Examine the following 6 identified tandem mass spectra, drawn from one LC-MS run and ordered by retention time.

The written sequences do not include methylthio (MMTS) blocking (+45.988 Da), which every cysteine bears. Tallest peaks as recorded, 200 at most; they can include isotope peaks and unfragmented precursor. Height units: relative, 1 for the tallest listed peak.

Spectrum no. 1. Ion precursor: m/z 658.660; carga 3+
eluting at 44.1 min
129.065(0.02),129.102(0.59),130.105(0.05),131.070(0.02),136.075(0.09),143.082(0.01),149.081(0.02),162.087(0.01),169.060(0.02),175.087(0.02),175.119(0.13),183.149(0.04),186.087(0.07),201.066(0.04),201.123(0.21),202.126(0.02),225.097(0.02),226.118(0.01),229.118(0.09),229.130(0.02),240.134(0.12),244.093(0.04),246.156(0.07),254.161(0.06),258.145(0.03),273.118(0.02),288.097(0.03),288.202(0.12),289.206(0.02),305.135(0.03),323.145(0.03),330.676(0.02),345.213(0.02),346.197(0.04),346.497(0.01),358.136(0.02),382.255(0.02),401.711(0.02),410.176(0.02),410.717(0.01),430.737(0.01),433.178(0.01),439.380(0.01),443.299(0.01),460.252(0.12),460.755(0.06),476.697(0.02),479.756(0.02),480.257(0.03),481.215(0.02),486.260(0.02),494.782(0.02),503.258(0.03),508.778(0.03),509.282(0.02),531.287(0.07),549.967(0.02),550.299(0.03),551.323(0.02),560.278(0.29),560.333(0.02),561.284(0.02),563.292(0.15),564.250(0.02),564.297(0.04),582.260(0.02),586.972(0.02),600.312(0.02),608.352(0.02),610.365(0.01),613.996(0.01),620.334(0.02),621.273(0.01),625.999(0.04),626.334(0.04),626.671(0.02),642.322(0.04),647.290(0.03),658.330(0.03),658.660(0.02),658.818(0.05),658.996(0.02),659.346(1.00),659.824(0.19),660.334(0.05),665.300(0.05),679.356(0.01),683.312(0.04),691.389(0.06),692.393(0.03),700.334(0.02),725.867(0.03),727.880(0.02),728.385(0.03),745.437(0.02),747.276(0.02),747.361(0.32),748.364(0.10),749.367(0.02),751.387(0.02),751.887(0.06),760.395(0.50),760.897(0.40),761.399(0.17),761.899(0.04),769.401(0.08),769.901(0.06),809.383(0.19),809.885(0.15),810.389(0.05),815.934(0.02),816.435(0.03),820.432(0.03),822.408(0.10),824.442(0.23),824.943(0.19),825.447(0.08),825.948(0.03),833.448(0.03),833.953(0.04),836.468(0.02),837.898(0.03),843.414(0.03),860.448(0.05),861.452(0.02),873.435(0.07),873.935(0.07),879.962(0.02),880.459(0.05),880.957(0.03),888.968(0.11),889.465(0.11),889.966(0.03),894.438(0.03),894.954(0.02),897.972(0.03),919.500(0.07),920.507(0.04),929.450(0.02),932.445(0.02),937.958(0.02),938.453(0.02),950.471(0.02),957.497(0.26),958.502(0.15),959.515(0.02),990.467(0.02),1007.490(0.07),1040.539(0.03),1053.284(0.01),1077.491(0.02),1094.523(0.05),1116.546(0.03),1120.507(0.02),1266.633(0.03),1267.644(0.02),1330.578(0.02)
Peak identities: y1 = 175.119, y2 = 288.202, y4 = 531.287, y5 = 660.334, y6 = 747.361, y7 = 860.448, y8 = 957.497, y13++ = 809.383, y14++ = 873.435, y15++ = 937.958, b2 = 229.118, b5 = 610.365, b7 = 836.468, y5-H2O = 642.322, y7-NH3 = 843.414, y9-H3PO4 = 1040.539, y9-H2O = 1120.507, y11-H3PO4 = 1266.633, y13-H3PO4++ = 760.395, y14-H3PO4++ = 824.442, y15-H3PO4++ = 888.968, b8-H3PO4 = 919.500, b8-H3PO4++ = 460.252, b9-H3PO4++ = 508.778, a2 = 201.123, prec-H3PO4+++ = 625.999, prec+++ = 658.660, internal-EK-H2O = 240.134, internal-EN = 244.093, internal-PR = 254.161, internal-EK = 258.145, internal-KPR = 382.255, internal-PRPE = 480.257, a2 13C = 202.126, y2 13C = 289.206, b8-H3PO4++ 13C = 460.755, b9-H3PO4++ 13C = 509.282, prec-H3PO4+++ 13C = 626.334, prec-H3PO4+++ 13C2 = 626.671, prec+++ 13C = 658.996, y6 13C = 748.364, y6 13C2 = 749.367, y13-H3PO4++ 13C = 760.897, y13-H3PO4++ 13C2 = 761.399, y13-H3PO4++ 13C3 = 761.899, y13++ 13C = 809.885, y13++ 13C2 = 810.389, y14-H3PO4++ 13C = 824.943, y14-H3PO4++ 13C2 = 825.447, y14-H3PO4++ 13C3 = 825.948, y7 13C = 861.452, y14++ 13C = 873.935, y15-H3PO4++ 13C = 889.465, y15-H3PO4++ 13C2 = 889.966, b8-H3PO4 13C = 920.507, y15++ 13C = 938.453, y8 13C = 958.502, y11-H3PO4 13C = 1267.644
Matches:
1. VEKPRPET[Phospho]PISENEIR	confident, 99%
Chemical formula: C81H137N24O31P
Calculated monoisotopic mass: 1972.9619 Da

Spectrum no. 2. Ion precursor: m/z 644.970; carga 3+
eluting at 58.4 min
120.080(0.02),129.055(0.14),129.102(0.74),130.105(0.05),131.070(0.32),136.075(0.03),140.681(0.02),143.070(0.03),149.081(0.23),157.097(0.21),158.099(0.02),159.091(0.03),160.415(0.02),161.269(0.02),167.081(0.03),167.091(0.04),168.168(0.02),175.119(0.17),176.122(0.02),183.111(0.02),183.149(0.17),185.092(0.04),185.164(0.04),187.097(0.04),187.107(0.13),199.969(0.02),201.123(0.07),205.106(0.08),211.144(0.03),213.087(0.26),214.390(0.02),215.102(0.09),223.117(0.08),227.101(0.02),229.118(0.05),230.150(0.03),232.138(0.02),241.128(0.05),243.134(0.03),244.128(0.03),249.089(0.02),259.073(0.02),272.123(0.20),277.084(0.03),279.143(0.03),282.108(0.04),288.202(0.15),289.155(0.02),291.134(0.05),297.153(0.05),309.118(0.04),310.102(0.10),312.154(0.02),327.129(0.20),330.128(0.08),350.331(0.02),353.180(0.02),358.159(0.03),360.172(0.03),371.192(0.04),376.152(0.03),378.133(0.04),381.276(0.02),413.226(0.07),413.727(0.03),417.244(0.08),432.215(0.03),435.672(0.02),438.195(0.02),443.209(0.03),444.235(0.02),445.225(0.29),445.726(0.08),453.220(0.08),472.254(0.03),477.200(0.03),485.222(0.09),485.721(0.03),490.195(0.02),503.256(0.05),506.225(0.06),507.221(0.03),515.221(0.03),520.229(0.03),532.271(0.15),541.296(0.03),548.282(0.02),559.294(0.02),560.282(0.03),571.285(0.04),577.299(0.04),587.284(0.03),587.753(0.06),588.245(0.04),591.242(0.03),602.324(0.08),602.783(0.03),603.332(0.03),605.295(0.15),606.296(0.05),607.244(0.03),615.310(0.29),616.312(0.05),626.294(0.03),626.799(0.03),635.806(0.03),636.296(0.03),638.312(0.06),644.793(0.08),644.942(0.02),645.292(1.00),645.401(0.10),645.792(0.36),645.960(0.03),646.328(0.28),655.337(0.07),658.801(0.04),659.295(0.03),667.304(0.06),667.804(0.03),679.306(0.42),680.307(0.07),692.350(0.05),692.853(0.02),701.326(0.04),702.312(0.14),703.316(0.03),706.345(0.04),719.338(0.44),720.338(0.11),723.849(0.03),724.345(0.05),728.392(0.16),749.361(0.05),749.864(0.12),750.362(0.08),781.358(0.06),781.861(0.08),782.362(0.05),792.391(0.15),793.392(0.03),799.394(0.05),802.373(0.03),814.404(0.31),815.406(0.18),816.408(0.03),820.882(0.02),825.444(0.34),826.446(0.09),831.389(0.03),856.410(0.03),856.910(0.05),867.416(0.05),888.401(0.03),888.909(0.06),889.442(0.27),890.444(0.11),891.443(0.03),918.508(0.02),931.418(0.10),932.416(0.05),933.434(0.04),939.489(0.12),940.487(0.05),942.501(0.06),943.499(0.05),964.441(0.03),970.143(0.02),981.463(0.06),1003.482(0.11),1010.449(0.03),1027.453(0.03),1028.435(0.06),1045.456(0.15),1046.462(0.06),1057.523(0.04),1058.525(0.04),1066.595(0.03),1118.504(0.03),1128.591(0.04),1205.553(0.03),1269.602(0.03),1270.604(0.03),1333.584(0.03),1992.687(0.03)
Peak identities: y1 = 175.119, y3 = 432.215, y4 = 503.256, y5 = 602.324, y7 = 814.404, y8 = 942.501, y9 = 1057.523, y10++ = 602.783, y11++ = 667.304, y12++ = 723.849, y13++ = 781.358, y15++ = 888.401, b2 = 157.097, b3 = 272.123, b4 = 371.192, b10 = 1118.504, y11-CH4SO = 1269.602, y13-CH4SO++ = 749.361, y15-CH4SO++ = 856.410, b4-H2O = 353.180, a2 = 129.102, a3 = 244.128, internal-PDV = 312.154, internal-DVD = 330.128, internal-DIE = 358.159, internal-DVDI = 443.209, a2 13C = 130.105, b2 13C = 158.099, y1 13C = 176.122, y5 13C = 603.332, y11++ 13C = 667.804, y12++ 13C = 724.345, y13-CH4SO++ 13C = 749.864, y13-CH4SO++ 13C2 = 750.362, y13++ 13C = 781.861, y13++ 13C2 = 782.362, y7 13C = 815.406, y7 13C2 = 816.408, y15-CH4SO++ 13C = 856.910, y15++ 13C = 888.909, y8 13C = 943.499, y9 13C = 1058.525, y11-CH4SO 13C = 1270.604
Matches:
1. GVDVDIEM[Oxidation]DKPDVAQER selected as M+1	confident, 99%
Chemical formula: C79H130N22O32S
Calculated monoisotopic mass: 1930.8942 Da

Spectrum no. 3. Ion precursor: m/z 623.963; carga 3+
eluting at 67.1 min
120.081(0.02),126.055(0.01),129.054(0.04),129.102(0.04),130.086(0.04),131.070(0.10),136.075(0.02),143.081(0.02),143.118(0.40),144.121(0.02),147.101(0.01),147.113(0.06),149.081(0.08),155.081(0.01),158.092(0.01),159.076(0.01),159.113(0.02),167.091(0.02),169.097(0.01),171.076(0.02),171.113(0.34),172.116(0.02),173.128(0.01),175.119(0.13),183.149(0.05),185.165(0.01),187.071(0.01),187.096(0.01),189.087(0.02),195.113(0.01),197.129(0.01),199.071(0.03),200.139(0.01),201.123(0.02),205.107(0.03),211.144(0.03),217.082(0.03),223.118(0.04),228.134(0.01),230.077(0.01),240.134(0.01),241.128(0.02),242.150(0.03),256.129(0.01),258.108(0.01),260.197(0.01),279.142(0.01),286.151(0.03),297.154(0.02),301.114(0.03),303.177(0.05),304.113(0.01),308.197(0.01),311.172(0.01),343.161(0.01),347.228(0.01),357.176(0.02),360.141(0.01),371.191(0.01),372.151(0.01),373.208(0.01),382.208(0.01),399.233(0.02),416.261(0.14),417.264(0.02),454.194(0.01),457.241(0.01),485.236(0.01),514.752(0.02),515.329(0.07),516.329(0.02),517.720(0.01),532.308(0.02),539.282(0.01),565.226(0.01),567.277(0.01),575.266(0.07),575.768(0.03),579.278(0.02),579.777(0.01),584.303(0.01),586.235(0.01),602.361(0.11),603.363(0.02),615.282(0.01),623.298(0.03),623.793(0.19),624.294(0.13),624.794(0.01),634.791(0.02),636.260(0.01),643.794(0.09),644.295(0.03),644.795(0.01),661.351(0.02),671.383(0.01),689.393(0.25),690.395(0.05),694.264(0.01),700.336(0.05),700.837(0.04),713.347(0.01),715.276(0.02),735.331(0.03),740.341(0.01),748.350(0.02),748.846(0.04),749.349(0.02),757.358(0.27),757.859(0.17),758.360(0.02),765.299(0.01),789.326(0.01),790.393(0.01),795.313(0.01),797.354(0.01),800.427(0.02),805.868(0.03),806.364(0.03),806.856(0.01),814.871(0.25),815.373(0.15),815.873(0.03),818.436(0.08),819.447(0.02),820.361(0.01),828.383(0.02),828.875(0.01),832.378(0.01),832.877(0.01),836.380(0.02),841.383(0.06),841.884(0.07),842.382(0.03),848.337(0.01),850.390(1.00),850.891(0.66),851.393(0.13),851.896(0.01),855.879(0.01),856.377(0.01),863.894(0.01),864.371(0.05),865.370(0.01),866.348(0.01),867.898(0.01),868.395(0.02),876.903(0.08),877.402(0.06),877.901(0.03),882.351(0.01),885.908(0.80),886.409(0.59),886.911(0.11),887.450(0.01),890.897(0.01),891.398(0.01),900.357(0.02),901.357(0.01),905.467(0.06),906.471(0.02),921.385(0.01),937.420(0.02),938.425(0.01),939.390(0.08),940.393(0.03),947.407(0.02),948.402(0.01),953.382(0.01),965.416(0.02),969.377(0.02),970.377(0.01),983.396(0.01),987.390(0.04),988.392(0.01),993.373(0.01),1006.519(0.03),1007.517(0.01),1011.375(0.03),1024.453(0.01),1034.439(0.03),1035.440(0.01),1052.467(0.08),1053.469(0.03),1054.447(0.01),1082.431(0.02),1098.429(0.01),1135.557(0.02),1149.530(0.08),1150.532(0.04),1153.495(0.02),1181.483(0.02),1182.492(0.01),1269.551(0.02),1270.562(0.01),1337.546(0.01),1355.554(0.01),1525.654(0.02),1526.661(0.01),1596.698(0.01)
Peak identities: y1 = 175.119, y2 = 303.177, y3 = 416.261, y4 = 515.329, y5 = 602.361, y6 = 689.393, y7 = 818.436, y8 = 905.467, y9 = 1006.519, y10++ = 579.278, y11++ = 643.794, y12++ = 700.336, y13++ = 757.358, y14++ = 814.871, y15++ = 850.390, y16++ = 885.908, b2 = 171.113, b3 = 242.150, b4 = 357.176, b6 = 584.303, b7 = 713.347, b8 = 864.371, b9 = 965.416, b11 = 1181.483, b13 = 1355.554, y1-NH3 = 158.092, y2-NH3 = 286.151, y3-NH3 = 399.233, y6-H2O = 671.383, y7-H2O = 800.427, y8-H2O = 887.450, y11-NH3 = 1269.551, y11-H2O++ = 634.791, y13-H2O++ = 748.350, y13-NH3++ = 748.846, y14-H2O++ = 805.868, y14-NH3++ = 806.364, y15-H2O++ = 841.383, y15-NH3++ = 841.884, y16-H2O++ = 876.903, b5-NH3 = 454.194, b6-NH3 = 567.277, b9-H2O = 947.407, b10-H2O = 1034.439, b13-H2O = 1337.546, a2 = 143.118, a8 = 836.380, a9 = 937.420, a11 = 1153.495, internal-AA = 143.081, internal-AD-CO = 159.076, internal-TS-H2O = 171.076, internal-AD = 187.071, internal-TS = 189.087, internal-SE-H2O = 199.071, internal-NI-CO = 200.139, internal-SE = 217.082, internal-NI = 228.134, internal-DN = 230.077, internal-AAD = 258.108, internal-ADN = 301.114, internal-SES = 304.113, internal-DNI = 343.161, internal-AADN = 372.151, a2 13C = 144.121, b2 13C = 172.116, y3 13C = 417.264, y4 13C = 516.329, y10++ 13C = 579.777, y5 13C = 603.363, y11++ 13C = 644.295, y11++ 13C2 = 644.795, y6 13C = 690.395, y12++ 13C = 700.837, y13-NH3++ 13C = 749.349, y13++ 13C = 757.859, y13++ 13C2 = 758.360, y14++ 13C = 815.373, y14++ 13C2 = 815.873, y7 13C = 819.447, y15-NH3++ 13C = 842.382, y15++ 13C = 850.891, y15++ 13C2 = 851.393, y15++ 13C3 = 851.896, b8 13C = 865.370, y16-H2O++ 13C = 877.402, y16-H2O++ 13C2 = 877.901, y16++ 13C = 886.409, y16++ 13C2 = 886.911, y8 13C = 906.471, a9 13C = 938.425, b9-H2O 13C = 948.402, y9 13C = 1007.517, b10-H2O 13C = 1035.440, b11 13C = 1182.492, y11-NH3 13C = 1270.562
Matches:
1. VAADNIEETSESSVLQR, carrying a sodium ion in place of a proton (+21.982 Da) at an undetermined site	probable, 90%

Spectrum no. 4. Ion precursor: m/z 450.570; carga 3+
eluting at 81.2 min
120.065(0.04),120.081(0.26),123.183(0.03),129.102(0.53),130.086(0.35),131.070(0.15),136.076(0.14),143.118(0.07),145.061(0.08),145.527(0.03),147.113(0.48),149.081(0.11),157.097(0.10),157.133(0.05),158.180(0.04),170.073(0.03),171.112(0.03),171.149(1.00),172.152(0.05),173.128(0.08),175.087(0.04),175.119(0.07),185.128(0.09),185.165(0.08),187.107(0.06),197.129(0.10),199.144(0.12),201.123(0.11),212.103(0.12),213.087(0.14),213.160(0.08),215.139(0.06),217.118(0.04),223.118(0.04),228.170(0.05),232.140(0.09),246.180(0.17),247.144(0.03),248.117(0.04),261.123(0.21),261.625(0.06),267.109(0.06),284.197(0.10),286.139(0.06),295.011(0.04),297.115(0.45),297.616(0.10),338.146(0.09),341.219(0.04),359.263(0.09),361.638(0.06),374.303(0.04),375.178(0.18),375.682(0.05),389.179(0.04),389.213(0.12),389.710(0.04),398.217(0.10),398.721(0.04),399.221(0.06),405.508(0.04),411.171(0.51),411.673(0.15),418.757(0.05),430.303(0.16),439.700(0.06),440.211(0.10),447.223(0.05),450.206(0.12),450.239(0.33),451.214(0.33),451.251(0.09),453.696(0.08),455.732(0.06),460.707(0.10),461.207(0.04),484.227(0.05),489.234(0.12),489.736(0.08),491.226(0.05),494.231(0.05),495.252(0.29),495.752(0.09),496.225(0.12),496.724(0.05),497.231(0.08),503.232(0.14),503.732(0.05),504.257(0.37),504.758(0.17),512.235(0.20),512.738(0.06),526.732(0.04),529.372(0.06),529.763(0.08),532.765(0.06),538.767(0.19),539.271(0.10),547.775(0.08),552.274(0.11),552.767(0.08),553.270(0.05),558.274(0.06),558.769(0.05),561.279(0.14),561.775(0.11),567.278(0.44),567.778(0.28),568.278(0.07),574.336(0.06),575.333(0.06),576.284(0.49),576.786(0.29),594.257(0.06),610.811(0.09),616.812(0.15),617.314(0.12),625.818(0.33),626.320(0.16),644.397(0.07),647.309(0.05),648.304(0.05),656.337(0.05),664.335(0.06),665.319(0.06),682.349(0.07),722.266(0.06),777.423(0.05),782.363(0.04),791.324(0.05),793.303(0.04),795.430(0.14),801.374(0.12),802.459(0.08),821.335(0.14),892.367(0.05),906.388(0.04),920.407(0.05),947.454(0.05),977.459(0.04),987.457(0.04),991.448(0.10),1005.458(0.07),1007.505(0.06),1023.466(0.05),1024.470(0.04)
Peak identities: y1 = 147.113, y2 = 246.180, y3 = 359.263, y4 = 430.303, y5 = 529.372, y6 = 682.349, y7 = 795.430, y7++ = 398.217, y8++ = 455.732, y9 = 1007.505, y9++ = 504.257, y10++ = 547.775, y11++ = 576.284, y12++ = 625.818, b2 = 199.144, b8 = 821.335, b9 = 920.407, b10 = 991.448, y1-H2O = 129.102, y1-NH3 = 130.086, y6-H2O = 664.335, y6-NH3 = 665.319, y7-H2O = 777.423, y7-H2O++ = 389.213, y7-NH3++ = 389.710, y8-NH3++ = 447.223, y9-H2O++ = 495.252, y10-H2O++ = 538.767, y11-H2O++ = 567.278, y12-H2O++ = 616.812, a2 = 171.149, a3 = 228.170, internal-VA-CO = 143.118, internal-GS = 145.061, internal-VG = 157.097, internal-AL-CO = 157.133, internal-VA = 171.112, internal-AL = 185.128, internal-LV-CO = 185.165, internal-PD = 213.087, internal-LV = 213.160, internal-VAL = 284.197, a2 13C = 172.152, y7++ 13C = 398.721, y9-H2O++ 13C = 495.752, y9++ 13C = 504.758, y10-H2O++ 13C = 539.271, y11-H2O++ 13C = 567.778, y11-H2O++ 13C2 = 568.278, y11++ 13C = 576.786, y12-H2O++ 13C = 617.314, y12++ 13C = 626.320
Matches:
1. VVGSPDLDVALVK with a calcium ion in place of two protons (+37.947 Da); the site is not settled	probable, 90%

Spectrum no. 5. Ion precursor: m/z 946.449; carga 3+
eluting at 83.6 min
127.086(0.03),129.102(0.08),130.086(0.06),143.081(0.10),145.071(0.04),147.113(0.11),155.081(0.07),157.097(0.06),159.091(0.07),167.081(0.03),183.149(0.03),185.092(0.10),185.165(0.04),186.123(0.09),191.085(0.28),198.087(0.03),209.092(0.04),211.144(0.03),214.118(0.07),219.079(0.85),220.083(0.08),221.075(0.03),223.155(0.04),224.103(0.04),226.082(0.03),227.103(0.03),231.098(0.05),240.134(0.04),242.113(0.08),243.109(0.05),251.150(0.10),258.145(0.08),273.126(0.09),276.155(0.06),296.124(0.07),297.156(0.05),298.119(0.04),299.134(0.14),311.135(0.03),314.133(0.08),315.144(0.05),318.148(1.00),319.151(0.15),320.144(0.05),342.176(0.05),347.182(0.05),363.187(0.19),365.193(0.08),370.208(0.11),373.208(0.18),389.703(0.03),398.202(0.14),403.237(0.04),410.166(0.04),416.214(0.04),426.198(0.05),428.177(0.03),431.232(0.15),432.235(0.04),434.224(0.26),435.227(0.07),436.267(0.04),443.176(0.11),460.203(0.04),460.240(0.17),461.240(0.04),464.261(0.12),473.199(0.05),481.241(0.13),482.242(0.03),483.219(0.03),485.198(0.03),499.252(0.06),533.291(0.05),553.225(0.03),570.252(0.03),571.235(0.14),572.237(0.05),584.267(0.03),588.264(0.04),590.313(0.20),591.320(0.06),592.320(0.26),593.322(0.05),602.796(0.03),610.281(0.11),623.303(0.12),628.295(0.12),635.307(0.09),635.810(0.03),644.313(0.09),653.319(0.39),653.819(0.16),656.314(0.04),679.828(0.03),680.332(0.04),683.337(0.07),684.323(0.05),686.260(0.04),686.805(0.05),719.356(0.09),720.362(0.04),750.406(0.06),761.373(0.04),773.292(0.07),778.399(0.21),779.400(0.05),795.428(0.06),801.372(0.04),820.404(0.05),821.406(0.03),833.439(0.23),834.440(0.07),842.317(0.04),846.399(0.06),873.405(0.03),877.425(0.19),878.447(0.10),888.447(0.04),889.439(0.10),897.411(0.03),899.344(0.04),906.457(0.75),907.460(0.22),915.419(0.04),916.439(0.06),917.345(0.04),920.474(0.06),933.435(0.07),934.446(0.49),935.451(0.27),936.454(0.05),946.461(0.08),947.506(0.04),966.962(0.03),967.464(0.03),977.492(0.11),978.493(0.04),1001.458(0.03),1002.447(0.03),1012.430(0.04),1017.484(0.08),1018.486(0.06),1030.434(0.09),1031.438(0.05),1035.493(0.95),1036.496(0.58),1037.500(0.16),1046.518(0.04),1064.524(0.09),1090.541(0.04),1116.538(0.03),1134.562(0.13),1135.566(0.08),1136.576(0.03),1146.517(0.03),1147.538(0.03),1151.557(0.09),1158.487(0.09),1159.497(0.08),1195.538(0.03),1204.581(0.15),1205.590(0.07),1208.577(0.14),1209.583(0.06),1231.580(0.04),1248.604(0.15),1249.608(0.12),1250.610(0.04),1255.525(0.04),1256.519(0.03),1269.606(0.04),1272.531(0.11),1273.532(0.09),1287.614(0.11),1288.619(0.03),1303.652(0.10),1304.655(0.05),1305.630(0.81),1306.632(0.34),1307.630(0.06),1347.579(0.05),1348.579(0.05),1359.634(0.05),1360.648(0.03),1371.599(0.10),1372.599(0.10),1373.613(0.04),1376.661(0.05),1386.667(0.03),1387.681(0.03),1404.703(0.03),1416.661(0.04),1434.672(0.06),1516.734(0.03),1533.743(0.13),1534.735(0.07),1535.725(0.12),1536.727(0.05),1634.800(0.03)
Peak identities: y1 = 147.113, y2 = 276.155, y3 = 363.187, y4 = 434.224, y5 = 533.291, y6 = 590.313, y7 = 719.356, y8 = 820.404, y9 = 877.425, y10 = 934.446, y11 = 1035.493, y12 = 1134.562, y13 = 1248.604, y14 = 1376.661, b2 = 219.079, b3 = 318.148, b4 = 431.232, b8 = 873.405, b9 = 1001.458, y1-H2O = 129.102, y1-NH3 = 130.086, y2-H2O = 258.145, y4-H2O = 416.214, y10-H2O = 916.439, y11-H2O = 1017.484, y13-NH3 = 1231.580, y14-NH3 = 1359.634, y14-H2O++ = 679.828, b12-NH3 = 1272.531, a2 = 191.085, a4 = 403.237, internal-GV = 157.097, internal-PS-H2O = 167.081, internal-LP-CO = 183.149, internal-PS = 185.092, internal-NV-CO = 186.123, internal-LP = 211.144, internal-NV = 214.118, internal-TE = 231.098, internal-QN = 243.109, internal-PSE-H2O = 296.124, internal-PSE = 314.133, internal-QNV = 342.176, internal-PSEE = 443.176, internal-PSEEQ = 571.235, b2 13C = 220.083, b3 13C = 319.151, b4 13C = 432.235, y4 13C = 435.227, internal-PSEEQ 13C = 572.237, y6 13C = 591.320, y6 13C2 = 592.320, y6 13C3 = 593.322, y14-H2O++ 13C = 680.332, y7 13C = 720.362, y8 13C = 821.406, y10 13C = 935.451, y10 13C2 = 936.454, y11-H2O 13C = 1018.486, y11 13C = 1036.496, y11 13C2 = 1037.500, y12 13C = 1135.566, y12 13C2 = 1136.576, y13 13C = 1249.608, y13 13C2 = 1250.610, b12-NH3 13C = 1273.532, y14-NH3 13C = 1360.648
Matches:
1. SMVLPSEEQNSSGLQNVTGGTEGVASEK selected as M+2	probable, 95%
Chemical formula: C115H191N33O48S
Calculated monoisotopic mass: 2834.3240 Da

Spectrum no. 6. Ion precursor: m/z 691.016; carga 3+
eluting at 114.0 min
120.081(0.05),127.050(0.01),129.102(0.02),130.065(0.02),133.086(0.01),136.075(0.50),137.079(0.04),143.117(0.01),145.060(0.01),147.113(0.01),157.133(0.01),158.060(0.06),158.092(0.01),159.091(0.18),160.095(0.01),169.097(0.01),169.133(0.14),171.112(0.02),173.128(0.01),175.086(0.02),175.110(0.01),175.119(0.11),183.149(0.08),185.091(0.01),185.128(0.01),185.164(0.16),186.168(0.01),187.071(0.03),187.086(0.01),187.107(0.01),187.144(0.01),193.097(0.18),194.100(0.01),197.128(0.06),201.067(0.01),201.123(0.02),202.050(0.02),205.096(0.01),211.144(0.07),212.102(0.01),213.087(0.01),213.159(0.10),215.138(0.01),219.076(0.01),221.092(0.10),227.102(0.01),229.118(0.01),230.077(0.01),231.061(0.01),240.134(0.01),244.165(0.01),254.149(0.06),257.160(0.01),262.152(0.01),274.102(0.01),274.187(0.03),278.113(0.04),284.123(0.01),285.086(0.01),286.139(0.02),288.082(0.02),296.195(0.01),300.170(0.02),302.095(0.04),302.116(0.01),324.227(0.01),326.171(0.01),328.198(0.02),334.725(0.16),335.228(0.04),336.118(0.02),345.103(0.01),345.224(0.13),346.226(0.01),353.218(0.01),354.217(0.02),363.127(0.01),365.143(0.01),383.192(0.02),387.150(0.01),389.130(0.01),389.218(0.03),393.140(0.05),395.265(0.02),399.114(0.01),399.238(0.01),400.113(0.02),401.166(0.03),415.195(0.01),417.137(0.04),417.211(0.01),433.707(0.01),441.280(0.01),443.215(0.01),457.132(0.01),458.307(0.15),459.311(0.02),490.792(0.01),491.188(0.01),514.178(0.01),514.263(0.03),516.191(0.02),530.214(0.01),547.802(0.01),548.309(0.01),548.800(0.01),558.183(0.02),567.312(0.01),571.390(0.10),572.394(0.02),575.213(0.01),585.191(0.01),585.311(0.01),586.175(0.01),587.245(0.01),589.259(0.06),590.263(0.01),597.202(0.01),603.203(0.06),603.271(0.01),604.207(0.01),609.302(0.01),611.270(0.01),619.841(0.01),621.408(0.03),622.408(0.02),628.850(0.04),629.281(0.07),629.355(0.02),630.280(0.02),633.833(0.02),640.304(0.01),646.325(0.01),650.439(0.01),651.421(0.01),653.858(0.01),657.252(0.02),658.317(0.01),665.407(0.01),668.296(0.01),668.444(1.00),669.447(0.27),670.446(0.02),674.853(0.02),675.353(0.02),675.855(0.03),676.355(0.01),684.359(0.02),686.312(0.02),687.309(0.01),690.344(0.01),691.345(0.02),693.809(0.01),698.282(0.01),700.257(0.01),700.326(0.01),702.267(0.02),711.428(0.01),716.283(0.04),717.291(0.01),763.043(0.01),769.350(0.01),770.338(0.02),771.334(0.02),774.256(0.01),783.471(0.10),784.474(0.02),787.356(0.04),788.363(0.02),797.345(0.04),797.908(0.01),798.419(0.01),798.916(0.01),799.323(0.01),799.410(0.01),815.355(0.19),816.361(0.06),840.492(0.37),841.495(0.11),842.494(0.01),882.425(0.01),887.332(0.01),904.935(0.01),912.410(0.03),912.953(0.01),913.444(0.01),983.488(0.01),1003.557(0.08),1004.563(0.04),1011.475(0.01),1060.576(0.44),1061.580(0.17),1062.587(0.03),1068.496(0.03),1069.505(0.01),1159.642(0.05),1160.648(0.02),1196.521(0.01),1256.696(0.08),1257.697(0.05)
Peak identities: y1 = 175.119, y2 = 274.187, y3 = 345.224, y4 = 458.307, y5 = 571.390, y6 = 668.444, y6++ = 334.725, y7 = 783.471, y8 = 840.492, y9 = 1003.557, y10 = 1060.576, y11 = 1159.642, y12 = 1256.696, y12++ = 628.850, b2 = 213.159, b3 = 399.238, b4 = 514.263, b6 = 686.312, b7 = 815.355, b8 = 912.410, b9 = 1011.475, b10 = 1068.496, y1-NH3 = 158.092, y2-NH3 = 257.160, y3-NH3 = 328.198, y4-NH3 = 441.280, y6-NH3 = 651.421, y12-H2O++ = 619.841, b6-H2O = 668.296, b7-H2O = 797.345, a2 = 185.164, a6 = 658.317, a7 = 787.356, internal-AV-CO = 143.117, internal-IA-CO = 157.133, internal-PV-CO = 169.133, internal-AV = 171.112, internal-PL-CO = 183.149, internal-DP-CO = 185.091, internal-IA = 185.128, internal-GE = 187.071, internal-GY-CO = 193.097, internal-PV = 197.128, internal-PL = 211.144, internal-DP = 213.087, internal-GY = 221.092, internal-EP = 227.102, internal-DD = 231.061, internal-PVG = 254.149, internal-GYG = 278.113, internal-GEP = 284.123, internal-DDG = 288.082, internal-LW = 300.170, internal-DGE = 302.095, internal-PLI = 324.227, internal-EPV = 326.171, internal-YGD = 336.118, internal-GEPV = 383.192, internal-GYGD = 393.140, internal-PLIA = 395.265, internal-LWD = 415.195, internal-WDD = 417.137, internal-PVGY = 417.211, internal-PVGYGD = 589.259, imm(Y) = 136.075, imm(W) = 159.091, imm(Y) 13C = 137.079, imm(W) 13C = 160.095, a2 13C = 186.168, internal-GY-CO 13C = 194.100, y6++ 13C = 335.228, y3 13C = 346.226, y4 13C = 459.311, y5 13C = 572.394, internal-PVGYGD 13C = 590.263, y12++ 13C = 629.355, y6 13C = 669.447, y6 13C2 = 670.446, y7 13C = 784.474, a7 13C = 788.363, b7 13C = 816.361, y8 13C = 841.495, y8 13C2 = 842.494, y9 13C = 1004.563, y10 13C = 1061.580, y10 13C2 = 1062.587, b10 13C = 1069.505, y11 13C = 1160.648, y12 13C = 1257.697
Matches:
1. VLWDDGEPVGYGDPLIAVR	probable, 90%
Chemical formula: C95H143N23O29
Calculated monoisotopic mass: 2070.0422 Da

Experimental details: This sample is of Marchantia polymorpha origin. Protease: trypsin. MS instrument: Orbitrap Exploris 480 | fragmentation: HCD.